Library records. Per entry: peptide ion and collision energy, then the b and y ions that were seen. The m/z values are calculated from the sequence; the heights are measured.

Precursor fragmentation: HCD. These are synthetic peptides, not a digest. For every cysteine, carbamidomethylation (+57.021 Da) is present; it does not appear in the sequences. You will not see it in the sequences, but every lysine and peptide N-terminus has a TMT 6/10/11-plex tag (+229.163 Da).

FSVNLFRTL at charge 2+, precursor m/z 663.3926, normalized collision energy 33
132.1019 | 2.8 (y1); 233.1496 | 23.6 (y2); 377.2386 | 41.7 (b1); 389.2507 | 6.9 (y3); 464.2707 | 20.8 (b2); 536.3191 | 6.9 (y4); 547.3214 | 100.0 (b7++); 563.3391 | 18.1 (b3)
597.8453 | 31.9 (b8++); 677.3820 | 55.6 (b4); 763.4461 | 16.7 (y6); 790.4661 | 51.4 (b5); 862.5145 | 8.3 (y7); 937.5345 | 19.4 (b6); 949.5466 | 36.1 (y8)

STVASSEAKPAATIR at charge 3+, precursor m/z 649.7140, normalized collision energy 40
175.1190 | 100.0 (y1); 288.2030 | 9.0 (y2); 317.2022 | 26.0 (b1); 389.2507 | 5.0 (y3); 418.2499 | 36.0 (b2); 460.2878 | 6.0 (y4); 493.3214 | 7.0 (y7++); 517.3184 | 36.0 (b3)
528.8400 | 20.0 (y8++); 531.3250 | 6.0 (y5); 628.3777 | 67.0 (y6); 636.8773 | 4.0 (y10++); 660.3822 | 60.0 (b9++); 675.3875 | 23.0 (b5); 680.3933 | 12.0 (y11++); 708.9086 | 3.0 (b10++)
715.9119 | 18.0 (y12++); 744.4271 | 23.0 (b11++); 762.4195 | 11.0 (b6); 765.4460 | 11.0 (y13++); 779.9457 | 14.0 (b12++); 815.9699 | 10.0 (y14++); 830.4695 | 12.0 (b13++); 891.4621 | 19.0 (b7)
962.4992 | 14.0 (b8); 985.6356 | 6.0 (y7); 1056.6727 | 8.0 (y8); 1272.7473 | 8.0 (y10); 1359.7793 | 11.0 (y11); 1430.8164 | 11.0 (y12)

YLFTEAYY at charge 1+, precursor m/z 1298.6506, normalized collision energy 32
345.1445 | 1.0 (y2); 393.2336 | 56.0 (b1); 506.3176 | 67.0 (b2); 653.3860 | 57.0 (b3); 754.4337 | 39.0 (b4); 883.4763 | 100.0 (b5); 954.5134 | 85.0 (b6); 1117.5768 | 27.0 (b7)

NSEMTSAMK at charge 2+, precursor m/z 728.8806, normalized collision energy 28
344.2131 | 82.0 (b1); 376.2757 | 91.0 (y1); 431.2452 | 41.0 (b2); 507.3162 | 50.0 (y2); 560.2878 | 100.0 (b3); 578.3533 | 41.0 (y3); 665.3854 | 73.0 (y4); 691.3282 | 68.0 (b4)
766.4330 | 74.0 (y5); 792.3759 | 55.0 (b5); 879.4080 | 27.0 (b6); 897.4735 | 87.0 (y6); 950.4451 | 51.0 (b7); 1026.5161 | 22.0 (y7); 1113.5481 | 61.0 (y8)

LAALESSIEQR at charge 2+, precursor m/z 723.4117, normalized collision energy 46
175.1190 | 81.0 (y1); 303.1775 | 82.0 (y2); 343.2543 | 78.0 (b1); 414.2914 | 77.0 (b2); 432.2201 | 8.0 (y3); 485.3285 | 100.0 (b3); 545.3042 | 6.0 (y4); 598.4125 | 57.0 (b4)
632.3362 | 7.0 (y5); 719.3682 | 26.0 (y6); 727.4551 | 44.0 (b5); 814.4872 | 23.0 (b6); 848.4108 | 6.0 (y7); 901.5192 | 12.0 (b7); 961.4949 | 4.0 (y8); 1032.5320 | 7.0 (y9)
1103.5691 | 10.0 (y10); 1271.7045 | 3.0 (b10)

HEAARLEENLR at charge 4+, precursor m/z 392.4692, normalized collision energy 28
175.1190 | 22.0 (y1); 184.1182 | 75.0 (b1++); 248.6395 | 45.0 (b2++); 265.4872 | 5.0 (b5+++); 284.1581 | 19.0 (b3++); 288.2030 | 14.0 (y2); 303.1819 | 1.0 (b6+++); 319.6766 | 2.0 (b4++)
346.1961 | 13.0 (b7+++); 367.2291 | 100.0 (b1); 387.2112 | 1.0 (y6++); 389.2103 | 30.0 (b8+++); 397.7272 | 4.0 (b5++); 400.8826 | 1.0 (y10+++); 402.2459 | 24.0 (y3); 427.2246 | 5.0 (b9+++)
454.2692 | 1.0 (b6++); 465.2618 | 7.0 (y7++); 496.2717 | 9.0 (b2); 500.7803 | 65.0 (y8++); 518.7905 | 12.0 (b7++); 531.2885 | 13.0 (y4); 536.2989 | 98.0 (y9++); 583.3118 | 10.0 (b8++)
600.8202 | 51.0 (y10++); 640.3333 | 9.0 (b9++); 660.3311 | 4.0 (y5); 773.4152 | 3.0 (y6)

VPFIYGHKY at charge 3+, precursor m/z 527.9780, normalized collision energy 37
182.0812 | 5.0 (y1); 329.2386 | 52.0 (b1); 338.7026 | 14.0 (y3++); 367.2133 | 7.0 (y4++); 426.2914 | 8.0 (b2); 448.7450 | 5.0 (y5++); 505.2870 | 1.0 (y6++); 522.2974 | 2.0 (b7++)
539.3391 | 48.0 (y2); 573.3598 | 100.0 (b3); 578.8213 | 2.0 (y7++); 627.3477 | 2.0 (y8++); 676.3979 | 15.0 (y3); 686.4438 | 38.0 (b4); 733.4194 | 31.0 (y4); 849.5072 | 17.0 (b5)
896.4828 | 17.0 (y5); 906.5287 | 17.0 (b6); 1009.5668 | 2.0 (y6)

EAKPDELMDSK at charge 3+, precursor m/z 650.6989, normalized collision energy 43
359.2128 | 58.0 (b1); 376.2757 | 25.0 (y1); 394.2575 | 25.0 (b3++); 430.2499 | 34.0 (b2); 442.7839 | 2.0 (b4++); 463.3078 | 95.0 (y2); 500.2974 | 100.0 (b5++); 564.8187 | 31.0 (b6++)
578.3347 | 23.0 (y3); 621.3607 | 10.0 (b7++); 686.8810 | 3.0 (b8++); 709.3752 | 17.0 (y4); 744.3944 | 11.0 (b9++); 760.9233 | 2.0 (y9++); 787.5078 | 8.0 (b3); 796.4419 | 3.0 (y10++)
822.4592 | 8.0 (y5); 951.5018 | 13.0 (y6); 999.5875 | 5.0 (b5); 1066.5288 | 3.0 (y7); 1128.6301 | 3.0 (b6); 1163.5815 | 22.0 (y8); 1241.7142 | 1.0 (b7)

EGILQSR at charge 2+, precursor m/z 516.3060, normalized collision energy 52
175.1190 | 58.0 (y1); 262.1510 | 15.0 (y2); 359.2128 | 35.0 (b1); 390.2096 | 5.0 (y3); 416.2343 | 100.0 (b2); 503.2936 | 4.0 (y4); 529.3184 | 44.0 (b3); 642.4024 | 6.0 (b4)
673.3992 | 6.0 (y6)

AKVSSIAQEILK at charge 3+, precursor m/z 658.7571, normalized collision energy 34
301.2073 | 2.0 (b1); 329.7362 | 5.0 (b2++); 376.2757 | 43.0 (y1); 379.2704 | 8.0 (b3++); 422.7865 | 11.0 (b4++); 430.2762 | 2.0 (y5++); 466.3025 | 32.0 (b5++); 489.3598 | 60.0 (y2)
522.3367 | 5.0 (y7++); 522.8445 | 48.0 (b6++); 558.3631 | 63.0 (b7++); 602.4438 | 36.0 (y3); 622.3923 | 60.0 (b8++); 686.9136 | 100.0 (b9++); 731.4865 | 28.0 (y4); 743.4557 | 34.0 (b10++)
757.5336 | 1.0 (b3); 799.9977 | 10.0 (b11++); 837.5319 | 1.0 (y11++); 844.5657 | 1.0 (b4); 859.5450 | 15.0 (y5); 930.5822 | 15.0 (y6); 931.5977 | 9.0 (b5); 1043.6663 | 2.0 (y7)
1044.6818 | 5.0 (b6); 1115.7189 | 4.0 (b7); 1130.6982 | 1.0 (y8); 1217.7302 | 2.0 (y9); 1243.7775 | 1.0 (b8); 1372.8201 | 1.0 (b9)

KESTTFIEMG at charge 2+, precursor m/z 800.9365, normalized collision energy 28
207.0798 | 4.0 (y2); 336.1224 | 1.0 (y3); 503.3027 | 11.0 (b5++); 576.8369 | 40.0 (b6++); 587.4281 | 2.0 (b1); 633.3789 | 42.0 (b7++); 697.9002 | 100.0 (b8++); 716.4707 | 1.0 (b2)
763.4205 | 23.0 (b9++); 904.5504 | 1.0 (b4); 1005.5981 | 2.0 (b5); 1152.6665 | 4.0 (b6); 1265.7506 | 3.0 (b7); 1394.7932 | 2.0 (b8)

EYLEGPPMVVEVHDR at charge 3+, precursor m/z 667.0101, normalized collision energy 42
175.1190 | 60.0 (y1); 214.1060 | 4.0 (y3++); 263.6403 | 2.0 (y4++); 290.1459 | 10.0 (y2); 328.1616 | 11.0 (y5++); 359.2128 | 52.0 (b1); 427.2048 | 12.0 (y3); 522.2761 | 87.0 (b2)
526.2732 | 23.0 (y4); 635.3602 | 70.0 (b3); 655.3158 | 18.0 (y5); 754.3842 | 28.0 (y6); 764.4028 | 36.0 (b4); 821.4243 | 100.0 (b5); 853.4526 | 18.0 (y7); 855.4421 | 3.0 (b13++)
918.4770 | 4.0 (b6); 984.4931 | 8.0 (y8); 1081.5459 | 20.0 (y9)

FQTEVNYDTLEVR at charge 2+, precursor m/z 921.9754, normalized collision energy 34
175.1190 | 37.0 (y1); 274.1874 | 71.0 (y2); 377.2386 | 44.0 (b1); 403.2299 | 4.0 (y3); 505.2972 | 31.0 (b2); 516.3140 | 4.0 (y4); 606.3448 | 13.0 (b3); 617.3617 | 100.0 (y5)
732.3887 | 5.0 (y6); 735.3875 | 41.0 (b4); 834.4559 | 25.0 (b5); 895.4520 | 6.0 (y7); 948.4988 | 23.0 (b6); 1009.4949 | 12.0 (y8); 1108.5634 | 18.0 (y9); 1111.5621 | 8.0 (b7)
1226.5891 | 42.0 (b8); 1237.6060 | 10.0 (y10); 1327.6367 | 10.0 (b9); 1338.6536 | 18.0 (y11); 1440.7208 | 5.0 (b10); 1466.7122 | 16.0 (y12); 1569.7634 | 13.0 (b11); 1668.8318 | 4.0 (b12)

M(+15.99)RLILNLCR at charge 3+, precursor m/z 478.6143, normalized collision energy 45
175.1190 | 100.0 (y1); 267.1570 | 3.0 (b2++); 323.6990 | 2.0 (b3++); 335.1496 | 23.0 (y2); 377.2056 | 2.0 (b1); 380.2411 | 4.0 (b4++); 448.2337 | 25.0 (y3); 493.8046 | 2.0 (b6++)
529.3186 | 21.0 (y8++); 562.2766 | 67.0 (y4); 630.3619 | 2.0 (b8++); 675.3607 | 78.0 (y5); 788.4447 | 35.0 (y6); 901.5288 | 26.0 (y7)